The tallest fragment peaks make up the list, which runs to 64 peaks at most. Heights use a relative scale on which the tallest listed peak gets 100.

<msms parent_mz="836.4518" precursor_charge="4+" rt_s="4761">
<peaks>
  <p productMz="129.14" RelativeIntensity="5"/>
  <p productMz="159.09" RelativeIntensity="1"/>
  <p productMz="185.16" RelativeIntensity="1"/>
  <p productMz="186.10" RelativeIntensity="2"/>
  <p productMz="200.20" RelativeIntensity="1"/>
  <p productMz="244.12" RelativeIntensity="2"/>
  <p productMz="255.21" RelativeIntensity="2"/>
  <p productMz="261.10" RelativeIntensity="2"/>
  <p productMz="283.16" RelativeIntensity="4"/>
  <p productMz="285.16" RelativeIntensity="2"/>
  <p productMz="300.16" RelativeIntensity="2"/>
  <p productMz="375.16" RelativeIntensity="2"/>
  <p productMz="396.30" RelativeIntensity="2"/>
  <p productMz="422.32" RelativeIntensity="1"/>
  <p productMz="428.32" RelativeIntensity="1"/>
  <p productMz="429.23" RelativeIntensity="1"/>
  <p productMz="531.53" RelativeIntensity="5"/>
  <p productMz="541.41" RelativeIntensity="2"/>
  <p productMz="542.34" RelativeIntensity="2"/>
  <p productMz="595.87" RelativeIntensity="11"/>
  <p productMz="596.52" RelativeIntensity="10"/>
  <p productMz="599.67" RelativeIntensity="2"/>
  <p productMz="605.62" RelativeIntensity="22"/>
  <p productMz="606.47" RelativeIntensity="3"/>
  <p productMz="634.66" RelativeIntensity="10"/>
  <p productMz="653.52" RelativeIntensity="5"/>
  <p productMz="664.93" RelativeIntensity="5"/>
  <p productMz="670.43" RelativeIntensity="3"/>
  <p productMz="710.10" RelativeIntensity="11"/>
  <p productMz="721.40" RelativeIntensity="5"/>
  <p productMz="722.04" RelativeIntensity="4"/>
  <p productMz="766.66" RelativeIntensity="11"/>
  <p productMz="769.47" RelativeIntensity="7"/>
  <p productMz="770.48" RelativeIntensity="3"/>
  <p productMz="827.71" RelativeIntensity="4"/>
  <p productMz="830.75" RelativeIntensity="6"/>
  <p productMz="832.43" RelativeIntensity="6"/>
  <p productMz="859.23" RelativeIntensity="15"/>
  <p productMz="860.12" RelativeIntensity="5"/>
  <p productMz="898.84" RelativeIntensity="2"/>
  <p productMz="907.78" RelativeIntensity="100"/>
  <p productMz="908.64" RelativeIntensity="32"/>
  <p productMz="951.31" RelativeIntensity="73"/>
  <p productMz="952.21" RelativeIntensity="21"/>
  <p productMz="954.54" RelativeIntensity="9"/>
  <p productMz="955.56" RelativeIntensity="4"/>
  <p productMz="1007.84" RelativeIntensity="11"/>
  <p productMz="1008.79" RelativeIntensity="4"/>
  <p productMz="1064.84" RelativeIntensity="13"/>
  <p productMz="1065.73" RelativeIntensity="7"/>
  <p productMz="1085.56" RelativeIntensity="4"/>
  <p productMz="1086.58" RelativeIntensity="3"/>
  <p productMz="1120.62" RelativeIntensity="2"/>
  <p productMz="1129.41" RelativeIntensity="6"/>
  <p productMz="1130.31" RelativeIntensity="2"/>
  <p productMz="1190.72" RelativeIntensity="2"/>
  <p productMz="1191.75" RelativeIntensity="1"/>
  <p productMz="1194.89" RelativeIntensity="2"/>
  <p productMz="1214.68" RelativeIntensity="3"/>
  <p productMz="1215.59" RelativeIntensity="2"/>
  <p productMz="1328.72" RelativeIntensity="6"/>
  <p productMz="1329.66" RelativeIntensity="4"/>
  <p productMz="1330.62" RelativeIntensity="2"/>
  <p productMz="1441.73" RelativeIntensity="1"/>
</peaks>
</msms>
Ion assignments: 531.53 y9^2; 1190.72 y10 +E; 595.87 y10^2; 766.66 y13^2 +IID; 830.75 y14^2 +Q; 859.23 y15^2 +G; 907.78 y16^2 +P; 605.62 y16^3; 951.31 y17^2 +S; 634.66 y17^3; 1007.84 y18^2 +I; 1064.84 y19^2 +N; 1129.41 y20^2 +E; 1194.89 y21^2 +M; 428.32 b4; 541.41 b5 +L; 670.43 b6 +E; 769.47 b7 +V; 954.54 b9 +GQ; 1085.56 b10 +M; 1214.68 b11 +E; 1328.72 b12 +N; 664.93 b12^2; 1441.73 b13 +I; 721.40 b13^2; 710.10 y12^2 or y19^3; 770.48 b7+i; 955.56 b9+i; 1086.58 b10+i; 1191.75 y10+i; 1215.59 b11+i; 1329.66 b12+i
Interpretation: KIGELEVGQMENISPGQIIDEPIRPVNIPR as its M+1 isotope
Confidence: 0.65
Other possibilities: KIGELEVGQMENISPGQ[Deamidated]IIDEPIRPVNIPR [0.20]
Protein match: Unconventional myosin-Va (Myo5a, Q99104)
Observed mass: 3341.778 Da (M+1 peak)

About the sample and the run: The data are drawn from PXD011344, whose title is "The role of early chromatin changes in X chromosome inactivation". The sample was sourced from Mus musculus. Sample conditions: strain: TX1072 female embryonic stem cell line or derived clone; material: embryonic stem cell nuclear extract; extract: anti-FLAG immunoprecipitation, on-bead digest. Protein cleavage by trypsin. Spectra from Orbitrap Fusion, fragmentation method HCD. Fragment tolerance: 0.5 m/z.